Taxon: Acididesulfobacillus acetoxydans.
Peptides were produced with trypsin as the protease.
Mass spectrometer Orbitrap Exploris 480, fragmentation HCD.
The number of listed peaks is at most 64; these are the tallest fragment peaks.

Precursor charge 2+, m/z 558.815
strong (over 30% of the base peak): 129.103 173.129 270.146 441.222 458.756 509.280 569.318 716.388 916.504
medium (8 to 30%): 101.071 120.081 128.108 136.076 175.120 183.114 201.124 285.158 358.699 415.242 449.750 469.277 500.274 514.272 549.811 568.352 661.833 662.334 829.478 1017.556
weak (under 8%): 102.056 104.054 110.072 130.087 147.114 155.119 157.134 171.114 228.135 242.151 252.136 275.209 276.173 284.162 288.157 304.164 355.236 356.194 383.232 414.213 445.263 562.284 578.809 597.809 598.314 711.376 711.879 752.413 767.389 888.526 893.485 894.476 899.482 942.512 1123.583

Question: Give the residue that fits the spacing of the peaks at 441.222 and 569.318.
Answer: With a residue mass of 128.095, lysine (K) matches the gap of 128.096.

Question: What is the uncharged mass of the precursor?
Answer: 1115.615 Da, the result of (m/z minus 1.00728) times 2.

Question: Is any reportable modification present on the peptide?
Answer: No, none to report.

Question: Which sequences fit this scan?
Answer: VTSLFKHER
Conf.: confident, 99%
Also possible: nothing close

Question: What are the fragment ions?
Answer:
| m/z | ion |
|---|---|
| 916.504 | y7 |
| 509.280 | y8(2+) |
| 716.388 | y5 |
| 458.756 | y7(2+) |
| 569.318 | y4 |
| 441.222 | y3 |
| 173.129 | a2 |
| 270.146 | b3-H2O |
| 201.124 | b2 |
| 1017.556 | y8 |
| 829.478 | y6 |
| 175.120 | y1 |
| 549.811 | p-H2O(2+) |
| 415.242 | y6(2+) |
| 183.114 | b2-H2O |
| 358.699 | y5(2+) |
| 120.081 | Imm-F |
| 500.274 | y8-H2O(2+) |
| 449.750 | y7-H2O(2+) |
| 110.072 | Imm-H |
| 383.232 | b4-H2O |
| 304.164 | y2 |
| 102.056 | Imm-E |
| 899.482 | y7-NH3 |
| 276.173 | int FK |
| 288.157 | b3 |
| 942.512 | b8 |

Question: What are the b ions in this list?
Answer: b2, b3 and b8.

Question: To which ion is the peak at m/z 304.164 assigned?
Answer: The peak at m/z 304.164 is the ion y2, which here means the last 2 residues (ER), charge 1+.

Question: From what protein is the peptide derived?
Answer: Large ribosomal subunit protein bL17 (rplQ, A0A8S0W6V1), residues 21 to 29.

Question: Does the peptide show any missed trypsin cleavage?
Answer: The enzyme failed to cut after K6, giving a count of 1.